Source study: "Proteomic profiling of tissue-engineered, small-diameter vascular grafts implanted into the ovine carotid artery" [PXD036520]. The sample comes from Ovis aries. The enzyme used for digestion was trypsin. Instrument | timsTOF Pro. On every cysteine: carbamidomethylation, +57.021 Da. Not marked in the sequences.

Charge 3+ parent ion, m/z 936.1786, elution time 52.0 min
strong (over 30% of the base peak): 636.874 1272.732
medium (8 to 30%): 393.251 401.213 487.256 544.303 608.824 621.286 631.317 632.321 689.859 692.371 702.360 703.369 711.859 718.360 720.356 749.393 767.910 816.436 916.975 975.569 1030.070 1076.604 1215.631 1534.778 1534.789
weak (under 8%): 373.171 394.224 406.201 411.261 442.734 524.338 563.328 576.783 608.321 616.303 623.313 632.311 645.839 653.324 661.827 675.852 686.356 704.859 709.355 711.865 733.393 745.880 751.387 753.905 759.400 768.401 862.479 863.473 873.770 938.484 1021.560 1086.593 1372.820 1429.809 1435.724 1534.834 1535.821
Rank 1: GTGKWTAISALEYGVPVTLIGEAVFAR
Confidence in the match: very strong
Other possibilities: none
Monoisotopic mass: 2805.5065 Da
Share of listed intensity explained: 58%
Bonds covered: 15 of 26
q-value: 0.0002
Measured neutral mass: 2805.514 Da
Residues whose order the peaks leave open: G1-T6, I8-A10, A23-R27
Marked peaks: [(1272.732, "y12"), (636.874, "y12^2"), (749.393, "y7"), (718.360, "b14^2"), (692.371, "y6"), (767.910, "b15^2"), (702.360, "b7"), (689.859, "b13^2"), (1215.631, "b12"), (487.256, "b10^2"), (975.569, "y9"), (1534.789, "b15"), (1076.604, "y10"), (816.436, "b16^2"), (631.317, "b6"), (759.400, "b15-17^2"), (411.261, "int PVTL"), (563.328, "y5"), (608.321, "b12^2"), (442.734, "b9-18^2"), (1435.724, "b14"), (1086.593, "b11"), (709.355, "b14-18^2"), (862.479, "y8")]